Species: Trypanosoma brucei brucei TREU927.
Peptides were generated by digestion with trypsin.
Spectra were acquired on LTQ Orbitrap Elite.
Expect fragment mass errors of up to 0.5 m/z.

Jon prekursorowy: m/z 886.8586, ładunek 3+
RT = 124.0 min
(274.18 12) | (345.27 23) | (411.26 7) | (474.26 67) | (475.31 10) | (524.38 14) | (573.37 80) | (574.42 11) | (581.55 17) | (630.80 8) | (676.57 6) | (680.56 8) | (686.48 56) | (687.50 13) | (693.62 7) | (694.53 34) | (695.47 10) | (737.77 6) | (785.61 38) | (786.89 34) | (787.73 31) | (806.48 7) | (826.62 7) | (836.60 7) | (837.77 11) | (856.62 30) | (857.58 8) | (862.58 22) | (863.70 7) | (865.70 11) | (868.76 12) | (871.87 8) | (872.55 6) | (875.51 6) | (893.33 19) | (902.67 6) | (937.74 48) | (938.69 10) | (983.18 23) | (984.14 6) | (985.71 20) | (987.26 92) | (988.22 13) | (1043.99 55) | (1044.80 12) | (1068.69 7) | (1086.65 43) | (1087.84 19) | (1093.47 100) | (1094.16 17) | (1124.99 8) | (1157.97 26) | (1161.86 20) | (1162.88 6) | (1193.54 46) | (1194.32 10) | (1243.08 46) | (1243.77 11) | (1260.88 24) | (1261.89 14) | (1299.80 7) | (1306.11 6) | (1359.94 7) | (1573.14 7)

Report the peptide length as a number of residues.
A total of 25 residues.

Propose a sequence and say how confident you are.
SPLLLGLWPLAVVNVTEAVLVEAVR 0.99

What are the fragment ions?
274.18	y(2) +VR
345.27	y(3) +A
474.26	y(4) +E
573.37	y(5) +V
686.48	y(6) +L
785.61	y(7) +V
856.62	y(8) +A
985.71	y(9) +E
1086.65	y(10) +T
1299.80	y(12) +NV
983.18	y(18)^2
1124.99	y(21)^2 +LGL
411.26	b(4)
524.38	b(5) +L
694.53	b(7) +GL
1161.86	b(11)
1260.88	b(12) +V
630.80	b(12)^2
1359.94	b(13) +V
680.56	b(13)^2
737.77	b(14)^2 +N
1573.14	b(15) +V
786.89	b(15)^2
837.77	b(16)^2 +T
937.74	b(18)^2 +EA
987.26	b(19)^2 +V
1043.99	b(20)^2 +L
1093.47	b(21)^2 +V
1157.97	b(22)^2 +E
1193.54	b(23)^2 +A
1243.08	b(24)^2 +V
676.57	b(7)-18
862.58	b(8)-18
893.33	b(17)-18^2
581.55	b(6) or b(11)^2
475.31	y(4) iso1
574.42	y(5) iso1
687.50	y(6) iso1
695.47	b(7) iso1
857.58	y(8) iso1
863.70	b(8)-18 iso1
1087.84	y(10) iso1
1162.88	b(11) iso1
1261.89	b(12) iso1

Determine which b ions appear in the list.
b4, b5, b7, b11, b12, b13, b14, b15, b16, b18, b19, b20, b21, b22, b23 and b24.